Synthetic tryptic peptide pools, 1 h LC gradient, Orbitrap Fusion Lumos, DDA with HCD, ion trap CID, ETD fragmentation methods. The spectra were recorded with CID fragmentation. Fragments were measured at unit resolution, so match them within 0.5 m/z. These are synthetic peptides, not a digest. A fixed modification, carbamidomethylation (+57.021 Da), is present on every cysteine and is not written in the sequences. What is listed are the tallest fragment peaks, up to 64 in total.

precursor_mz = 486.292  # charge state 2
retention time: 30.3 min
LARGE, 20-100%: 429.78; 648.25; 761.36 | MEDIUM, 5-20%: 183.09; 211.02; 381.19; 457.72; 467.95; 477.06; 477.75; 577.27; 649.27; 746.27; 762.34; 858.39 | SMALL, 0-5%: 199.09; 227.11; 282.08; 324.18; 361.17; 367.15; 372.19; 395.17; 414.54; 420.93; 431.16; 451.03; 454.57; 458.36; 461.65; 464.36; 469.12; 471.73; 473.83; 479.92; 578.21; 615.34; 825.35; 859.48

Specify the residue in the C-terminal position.
Lysine, symbol K.

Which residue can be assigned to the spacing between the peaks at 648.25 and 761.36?
A difference of 113.11 is observed; it matches leucine or isoleucine (L/I), residue mass 113.08.

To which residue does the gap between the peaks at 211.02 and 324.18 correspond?
The separation is 113.16, consistent with leucine or isoleucine (L/I) at residue mass 113.08.

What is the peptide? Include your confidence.
LPIASETLK - 99%

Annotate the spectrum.
429.78 [y8++], 761.36 [y7], 648.25 [y6], 577.27 [y5], 477.06 [precursor-H2O++], 211.02 [b2], 858.39 [y8], 762.34 [y7 13C], 183.09 [a2], 381.19 [y7++], 649.27 [y6 13C], 395.17 [b4], 324.18 [b3], 859.48 [y8 13C], 367.15 [a4], 578.21 [y5 13C], 825.35 [b8], 361.17 [y3]

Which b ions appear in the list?
b2, b3, b4 and b8.

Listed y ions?
y3, y5, y6, y7 and y8.